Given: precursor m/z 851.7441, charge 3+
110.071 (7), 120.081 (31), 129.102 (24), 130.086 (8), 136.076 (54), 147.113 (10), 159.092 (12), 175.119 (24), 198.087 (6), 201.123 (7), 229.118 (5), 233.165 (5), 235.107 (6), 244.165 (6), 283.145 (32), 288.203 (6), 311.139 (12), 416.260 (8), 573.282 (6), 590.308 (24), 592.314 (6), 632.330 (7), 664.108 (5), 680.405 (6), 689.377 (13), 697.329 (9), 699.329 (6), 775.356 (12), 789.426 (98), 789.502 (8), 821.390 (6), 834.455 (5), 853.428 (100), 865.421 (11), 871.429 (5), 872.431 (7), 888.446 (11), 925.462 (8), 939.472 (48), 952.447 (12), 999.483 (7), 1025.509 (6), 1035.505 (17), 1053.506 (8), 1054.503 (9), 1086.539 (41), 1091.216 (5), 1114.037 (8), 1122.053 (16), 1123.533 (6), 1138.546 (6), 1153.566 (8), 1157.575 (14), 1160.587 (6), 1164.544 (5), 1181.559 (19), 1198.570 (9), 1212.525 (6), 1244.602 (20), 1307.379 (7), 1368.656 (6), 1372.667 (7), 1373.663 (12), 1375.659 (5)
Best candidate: YFTERPASTQQSAFSYVC[Propionamide]QLR
Match confidence: fairly confident
Other candidates: none found
Elemental formula: C113H169N31O35S
Calculated mass: 2552.2118 Da
Intensity explained: 49%
Backbone bonds with an ion: 15 of 20
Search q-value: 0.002
Residues whose order the peaks leave open: Y1-F2, T3-R5, P6-A7, S15-Y16
Fragment ions:
120.081 imm(F)
136.076 imm(Y)
175.119 y1
235.107 int. FS
283.145 a2
288.203 y2
311.139 b2
416.260 y3
573.282 y4-NH3
590.308 y4
689.377 y5
697.329 b5
865.421 b7
939.472 y7
952.447 b8
1025.509 a9
1053.506 b9
1054.503 b9 isotope
1086.539 y8
1122.053 y19++
1153.566 a10
1157.575 y9
1181.559 b10
1244.602 y10
1372.667 y11
1373.663 y11 isotope

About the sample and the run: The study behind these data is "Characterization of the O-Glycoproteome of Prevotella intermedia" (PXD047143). Sample species: Prevotella intermedia ATCC 25611 = DSM 20706. Sample conditions: strain: ATCC 25611. enzyme=trypsin. What were the spectra measured on? Orbitrap Fusion Lumos.